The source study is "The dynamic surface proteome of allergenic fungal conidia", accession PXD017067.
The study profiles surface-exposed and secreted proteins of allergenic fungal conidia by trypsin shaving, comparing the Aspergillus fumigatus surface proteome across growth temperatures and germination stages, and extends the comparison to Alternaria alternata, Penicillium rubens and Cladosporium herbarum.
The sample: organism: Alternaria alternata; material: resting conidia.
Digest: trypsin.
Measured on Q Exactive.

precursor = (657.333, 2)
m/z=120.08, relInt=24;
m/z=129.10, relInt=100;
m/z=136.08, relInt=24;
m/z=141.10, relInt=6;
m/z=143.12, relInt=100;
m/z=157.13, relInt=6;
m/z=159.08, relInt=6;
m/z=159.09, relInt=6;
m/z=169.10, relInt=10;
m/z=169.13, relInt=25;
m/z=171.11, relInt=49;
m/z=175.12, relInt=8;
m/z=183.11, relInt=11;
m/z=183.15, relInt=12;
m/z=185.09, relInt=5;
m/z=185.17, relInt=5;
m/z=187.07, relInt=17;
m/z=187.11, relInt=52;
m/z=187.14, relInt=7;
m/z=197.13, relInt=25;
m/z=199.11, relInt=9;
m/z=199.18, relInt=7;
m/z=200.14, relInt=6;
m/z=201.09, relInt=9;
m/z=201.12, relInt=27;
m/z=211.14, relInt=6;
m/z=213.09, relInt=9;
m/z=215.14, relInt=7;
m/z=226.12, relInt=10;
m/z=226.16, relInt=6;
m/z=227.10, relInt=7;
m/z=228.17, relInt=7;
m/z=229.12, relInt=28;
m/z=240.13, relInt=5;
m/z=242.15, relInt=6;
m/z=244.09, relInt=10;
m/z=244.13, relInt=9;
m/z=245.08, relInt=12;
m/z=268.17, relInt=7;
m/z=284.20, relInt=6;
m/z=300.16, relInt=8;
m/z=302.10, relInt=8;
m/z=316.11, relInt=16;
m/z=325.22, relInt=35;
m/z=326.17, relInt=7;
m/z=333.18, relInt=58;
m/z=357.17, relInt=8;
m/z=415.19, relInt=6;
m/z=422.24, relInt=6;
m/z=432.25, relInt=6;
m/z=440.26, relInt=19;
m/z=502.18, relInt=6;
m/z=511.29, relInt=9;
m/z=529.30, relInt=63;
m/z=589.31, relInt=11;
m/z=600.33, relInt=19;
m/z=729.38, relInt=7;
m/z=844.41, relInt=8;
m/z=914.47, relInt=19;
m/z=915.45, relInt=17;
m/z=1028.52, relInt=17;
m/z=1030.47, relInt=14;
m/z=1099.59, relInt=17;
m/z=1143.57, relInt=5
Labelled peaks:
143.12,a(2)
171.11,b(2)
187.07,y(2)-H2O
268.17,int APV
284.20,b(3)
300.16,int LDA
302.10,int DAD
316.11,int ADE
325.22,int PVK
333.18,y(3)
415.19,int LDAD
432.25,y(4)
511.29,y(5)-H2O
529.30,y(5)
600.33,y(6)
729.38,y(7)
844.41,y(8)
1030.47,y(10)
Putative peptide: GILDADEAPVKDA (99%)
PTMs: none
Monoisotopic mass: 1312.6511 Da
Explained intensity: 40%